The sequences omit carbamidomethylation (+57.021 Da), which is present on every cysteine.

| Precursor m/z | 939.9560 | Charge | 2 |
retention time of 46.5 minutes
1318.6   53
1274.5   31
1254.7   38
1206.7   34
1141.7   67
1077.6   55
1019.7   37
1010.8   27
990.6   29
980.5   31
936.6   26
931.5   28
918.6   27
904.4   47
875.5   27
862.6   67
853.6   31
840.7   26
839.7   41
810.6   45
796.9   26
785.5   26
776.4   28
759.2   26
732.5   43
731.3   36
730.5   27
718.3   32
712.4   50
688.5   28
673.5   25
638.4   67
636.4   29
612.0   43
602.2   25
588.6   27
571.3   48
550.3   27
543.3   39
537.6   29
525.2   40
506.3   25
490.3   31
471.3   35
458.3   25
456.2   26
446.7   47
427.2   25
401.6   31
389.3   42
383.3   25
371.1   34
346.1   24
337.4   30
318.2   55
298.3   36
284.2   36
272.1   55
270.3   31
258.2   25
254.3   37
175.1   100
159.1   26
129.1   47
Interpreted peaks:
m/z 175.1: y1 +R
m/z 776.4: y6
m/z 904.4: y7 +Q
m/z 1318.6: y11
m/z 389.3: b4
m/z 490.3: b5 +T
m/z 759.2: y6-NH3
m/z 272.1: b3-H2O
m/z 543.3: b6-H2O
Top hit: TSTVTALSDVQAVM[+15.9949]M[+15.9949]HR [probable]
Calculated mass: 1877.8975 Da; Backbone bonds with an ion: 6 of 16; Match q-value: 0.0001; Protein match: CRP-like cAMP-activated global transcriptional regulator (MSMEG_0539, A0QPW2); Species: Mycolicibacterium smegmatis

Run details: The sample originates from Mycolicibacterium smegmatis. Sample conditions: material: whole cells; medium: Middlebrook 7H9; time: mid-exponential phase (OD600 0.8); genotype: wild type. Proteins were cut into peptides with trypsin. Recorded on Orbitrap Fusion. Fragment m/z values are accurate only to about 0.5.